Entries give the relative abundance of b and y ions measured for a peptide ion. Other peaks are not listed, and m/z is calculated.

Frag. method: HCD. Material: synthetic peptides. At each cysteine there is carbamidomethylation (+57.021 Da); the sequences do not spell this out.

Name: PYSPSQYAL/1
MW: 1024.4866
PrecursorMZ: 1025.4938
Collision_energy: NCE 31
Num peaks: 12
203.14 7 y2
261.12 36 b2
348.16 73 b3
366.20 6 y3
445.21 8 b4
494.26 9 y4
532.24 18 b5
660.30 37 b6
678.35 100 y6
765.38 30 y7
823.36 31 b7
894.40 20 b8

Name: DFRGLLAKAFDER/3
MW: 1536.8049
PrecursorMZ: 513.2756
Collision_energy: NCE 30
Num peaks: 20
175.12 13 y1
263.10 2 b2
304.16 100 y2
319.15 4 y5^2
383.20 21 y6^2
418.72 8 y7^2
419.19 14 y3
451.27 3 b8^2
475.26 46 y8^2
486.78 23 b9^2
560.31 16 y10^2
566.26 43 y4
589.31 19 b5
617.83 49 b11^2
637.29 87 y5
702.39 35 b6
765.39 21 y6
773.43 64 b7
836.43 9 y7
901.53 8 b8

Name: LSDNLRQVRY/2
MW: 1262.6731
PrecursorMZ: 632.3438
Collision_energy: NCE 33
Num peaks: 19
182.08 9 y1
201.12 11 b2
316.15 5 b3
338.18 11 y2
361.21 2 y5^2
414.22 2 b7^2
417.75 7 y6^2
430.19 8 b4
437.25 8 y3
463.76 1 b8^2
474.77 100 y7^2
532.29 12 y8^2
541.81 43 b9^2
543.28 3 b5
565.31 21 y4
575.80 10 y9^2
699.38 9 b6
827.44 12 b7
926.51 11 b8

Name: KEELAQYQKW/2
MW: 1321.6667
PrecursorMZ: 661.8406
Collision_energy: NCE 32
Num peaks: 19
205.10 26 y1
258.14 18 b2
333.19 100 y2
350.19 3 b6^2
387.19 24 b3
431.72 3 b7^2
461.25 13 y3
500.27 29 b4
571.31 39 b5
624.31 26 y4
699.37 61 b6
752.37 16 y5
823.41 32 y6
862.43 58 b7
936.49 18 y7
990.49 74 b8
1065.54 32 y8
1118.58 13 b9
1194.58 29 y9

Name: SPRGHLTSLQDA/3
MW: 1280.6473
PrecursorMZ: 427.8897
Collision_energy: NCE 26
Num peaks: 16
205.08 59 y2
268.14 2 b5^2
324.68 9 b6^2
341.19 1 b3
375.21 35 b7^2
398.21 1 b4
418.72 100 b8^2
475.26 67 b9^2
535.27 18 b5
539.29 48 b10^2
596.81 63 b11^2
597.81 6 y11^2
648.36 22 b6
749.41 16 b7
836.44 13 b8
949.52 19 b9

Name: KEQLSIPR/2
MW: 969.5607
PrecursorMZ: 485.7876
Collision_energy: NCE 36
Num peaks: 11
175.12 12 y1
258.14 9 b2
272.17 35 y2
385.26 8 y3
386.20 4 b3
472.29 57 y4
499.29 2 b4
585.37 54 y5
699.40 2 b6
713.43 93 y6
842.47 100 y7

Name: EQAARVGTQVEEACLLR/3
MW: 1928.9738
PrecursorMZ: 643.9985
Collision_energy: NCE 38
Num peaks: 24
175.12 59 y1
258.11 11 b2
281.16 2 y4^2
288.20 20 y2
316.68 1 y5^2
329.15 6 b3
401.29 19 y3
556.28 4 b5
561.32 38 y4
632.35 77 y5
712.37 5 b7
761.40 82 y6
765.91 7 y13^2
801.43 22 y14^2
813.42 10 b8
836.94 82 y15^2
890.44 100 y7
900.97 2 y16^2
941.48 18 b9
989.51 38 y8
1117.57 4 y9
1169.59 2 b11
1275.64 4 y11
1374.70 4 y12

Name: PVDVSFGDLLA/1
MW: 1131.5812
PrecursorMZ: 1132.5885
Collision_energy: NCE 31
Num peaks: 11
197.13 15 b2
203.14 2 y2
312.16 100 b3
411.22 42 b4
498.26 28 b5
635.34 2 y6
645.32 7 b6
702.35 5 b7
817.37 52 b8
930.46 18 b9
1043.54 5 b10